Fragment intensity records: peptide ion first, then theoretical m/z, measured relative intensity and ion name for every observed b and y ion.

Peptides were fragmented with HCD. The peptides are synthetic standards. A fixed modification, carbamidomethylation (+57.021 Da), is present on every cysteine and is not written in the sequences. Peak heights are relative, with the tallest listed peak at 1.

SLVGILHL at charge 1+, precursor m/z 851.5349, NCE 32
201.123,0.15 (b2)
269.161,1.00 (y2)
300.192,0.09 (b3)
357.213,0.43 (b4)
382.245,0.35 (y3)
470.297,0.24 (b5)
495.329,0.04 (y4)
552.350,0.15 (y5)
583.381,0.06 (b6)
651.419,0.08 (y6)
720.440,0.16 (b7)

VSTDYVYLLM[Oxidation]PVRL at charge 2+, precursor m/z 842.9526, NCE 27
187.108,0.08 (b2)
288.203,0.12 (y2)
403.182,0.12 (b4)
484.324,0.59 (y4)
510.799,0.01 (y8++)
566.246,0.28 (b5)
631.360,0.41 (y5)
665.314,0.11 (b6)
744.444,0.41 (y6)
828.377,0.06 (b7)
857.528,0.39 (y7)
941.461,0.05 (b8)
1020.591,1.00 (y8)
1054.546,0.05 (b9)
1119.659,0.35 (y9)
1201.581,0.04 (b10)
1282.723,0.13 (y10)
1397.750,0.09 (y11)
1498.797,0.04 (y12)
1585.829,0.02 (y13)

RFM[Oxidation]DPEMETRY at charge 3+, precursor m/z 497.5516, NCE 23
182.081,0.12 (y1)
226.110,0.05 (b3++)
283.623,0.11 (b4++)
304.177,0.03 (b2)
332.150,0.23 (b5++)
338.182,0.03 (y2)
350.160,0.34 (y5++)
396.671,0.20 (b6++)
439.230,0.30 (y3)
451.212,0.12 (b3)
462.191,0.03 (b7++)
463.208,0.19 (y7++)
526.712,0.03 (b8++)
566.239,0.88 (b4)
568.273,0.81 (y4)
655.287,0.07 (b10++)
663.292,0.24 (b5)
699.313,1.00 (y5)
792.334,0.84 (b6)
828.356,0.11 (y6)
923.375,0.08 (b7)

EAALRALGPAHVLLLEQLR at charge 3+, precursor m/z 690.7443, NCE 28
175.119,0.05 (y1)
416.262,0.05 (y3)
544.304,1.00 (b11++)
545.304,0.35 (y4)
560.846,0.15 (y9++)
593.838,0.73 (b12++)
650.380,0.38 (b13++)
658.388,0.32 (y5)
673.401,0.05 (y12++)
706.922,0.25 (b14++)
725.430,0.05 (b7)
763.464,0.05 (b15++)
771.472,0.40 (y6)
782.452,0.08 (b8)
827.986,0.05 (b16++)
884.556,0.77 (y7)
892.015,0.02 (b17++)
950.542,0.35 (b10)
983.625,0.30 (y8)
1087.601,0.02 (b11)
1120.684,0.02 (y9)

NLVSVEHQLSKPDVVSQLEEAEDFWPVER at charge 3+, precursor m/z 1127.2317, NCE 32
175.119,0.35 (y1)
228.134,0.55 (b2)
304.162,0.08 (y2)
327.203,0.37 (b3)
403.230,0.04 (y3)
414.235,0.13 (b4)
500.283,1.00 (y4)
686.362,0.35 (y5)
724.381,0.12 (b13++)
779.405,0.16 (b7)
823.449,0.16 (b15++)
833.430,0.46 (y6)
866.965,0.05 (b16++)
907.463,0.26 (b8)
930.994,0.11 (b17++)
948.457,0.30 (y7)
987.536,0.14 (b18++)
1020.547,0.41 (b9)
1024.484,0.05 (y17++)
1052.058,0.13 (b19++)
1077.500,0.32 (y8)
1107.579,0.15 (b10)
1116.579,0.11 (b20++)
1148.537,0.39 (y9)
1152.098,0.07 (b21++)
1180.574,0.07 (y20++)
1235.674,0.22 (b11)
1274.132,0.09 (b23++)
1277.580,0.38 (y10)
1301.145,0.05 (y22++)
1347.667,0.11 (b24++)
1369.675,0.12 (y23++)
1406.622,0.54 (y11)
1519.706,0.23 (y12)
1527.246,0.17 (y26++)
1734.797,0.21 (y14)
1833.865,0.06 (y15)

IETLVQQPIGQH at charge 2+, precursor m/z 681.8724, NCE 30
156.077,0.18 (y1)
243.134,0.51 (b2)
341.157,0.30 (y3)
344.182,0.50 (b3)
404.209,0.04 (y7++)
453.743,0.05 (y8++)
454.241,0.07 (y4)
457.266,0.14 (b4)
551.294,1.00 (y5)
556.334,0.08 (b5)
679.352,0.12 (y6)
684.393,0.04 (b6)
807.411,0.24 (y7)
812.451,0.04 (b7)
906.479,0.43 (y8)
1019.563,0.14 (y9)
1120.611,0.24 (y10)

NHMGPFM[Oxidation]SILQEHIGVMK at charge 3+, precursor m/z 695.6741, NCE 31
147.113,0.31 (y1)
252.109,1.00 (b2)
278.153,0.27 (y2)
342.650,0.08 (b6++)
342.697,0.04 (y6++)
377.222,0.03 (y3)
383.150,0.35 (b3)
416.167,0.21 (b7++)
434.243,0.39 (y4)
440.171,0.18 (b4)
459.683,0.13 (b8++)
471.247,0.03 (y8++)
516.226,0.05 (b9++)
527.789,0.16 (y9++)
547.327,0.23 (y5)
584.331,0.04 (y10++)
684.386,0.22 (y6)
769.848,0.07 (b13++)
813.429,0.32 (y7)
823.426,0.12 (y14++)
826.390,0.03 (b14++)
831.328,0.13 (b7)
851.936,0.11 (y15++)
854.900,0.08 (b15++)
904.435,0.08 (b16++)
917.457,0.10 (y16++)
918.360,0.25 (b8)
941.487,0.35 (y8)
1031.444,0.13 (b9)
1054.571,0.62 (y9)
1144.528,0.05 (b10)
1167.655,0.07 (y10)
1254.688,0.19 (y11)
1401.629,0.05 (b12)

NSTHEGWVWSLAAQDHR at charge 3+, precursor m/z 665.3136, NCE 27
175.119,0.09 (y1)
202.082,0.05 (b2)
278.135,0.03 (y4++)
285.119,0.01 (b5++)
312.178,0.37 (y2)
313.654,0.09 (y5++)
349.172,0.20 (y6++)
405.714,0.13 (y7++)
406.670,0.03 (b7++)
427.205,0.09 (y3)
440.189,0.04 (b4)
449.230,0.18 (y8++)
456.204,0.05 (b8++)
542.270,0.25 (y9++)
549.244,0.16 (b9++)
555.263,0.26 (y4)
569.231,0.07 (b5)
591.804,0.06 (y10++)
592.760,0.24 (b10++)
626.300,0.73 (y5)
649.302,0.05 (b11++)
684.820,0.10 (b12++)
697.338,1.00 (y6)
713.355,0.07 (y12++)
777.876,0.10 (y13++)
810.422,0.35 (y7)
812.332,0.27 (b7)
846.406,0.19 (y14++)
896.929,0.10 (y15++)
897.454,0.64 (y8)
910.411,0.02 (b16++)
911.401,0.74 (b8)
940.445,0.02 (y16++)
1083.533,0.21 (y9)
1097.480,0.11 (b9)
1182.601,0.01 (y10)
1184.512,0.13 (b10)
1297.596,0.03 (b11)
1368.633,0.01 (b12)

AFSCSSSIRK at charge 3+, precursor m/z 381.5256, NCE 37
147.113,0.13 (y1)
219.113,0.11 (b2)
252.169,0.02 (y4++)
295.685,0.03 (y5++)
303.214,0.11 (y2)
306.145,0.01 (b3)
339.201,0.04 (y6++)
416.298,0.10 (y3)
419.216,0.09 (y7++)
462.732,0.02 (y8++)
503.330,0.27 (y4)
590.362,0.49 (y5)
677.394,1.00 (y6)
837.425,0.12 (y7)
924.457,0.08 (y8)

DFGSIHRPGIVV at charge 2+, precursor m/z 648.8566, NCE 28
118.086,0.03 (y1)
217.155,0.20 (y2)
263.103,0.27 (b2)
320.124,0.23 (b3)
389.240,0.15 (y7++)
407.156,0.32 (b4)
445.782,0.11 (y8++)
484.241,0.14 (b9++)
484.313,0.43 (y5)
489.298,0.18 (y9++)
517.809,0.63 (y10++)
520.240,0.05 (b5)
540.783,0.76 (b10++)
590.317,1.00 (b11++)
591.343,0.72 (y11++)
640.414,0.42 (y6)
657.299,0.17 (b6)
777.473,0.99 (y7)
813.400,0.45 (b7)
890.557,0.23 (y8)
967.474,0.03 (b9)
977.589,0.10 (y9)
1034.611,0.33 (y10)
1080.558,0.12 (b10)
1179.627,0.02 (b11)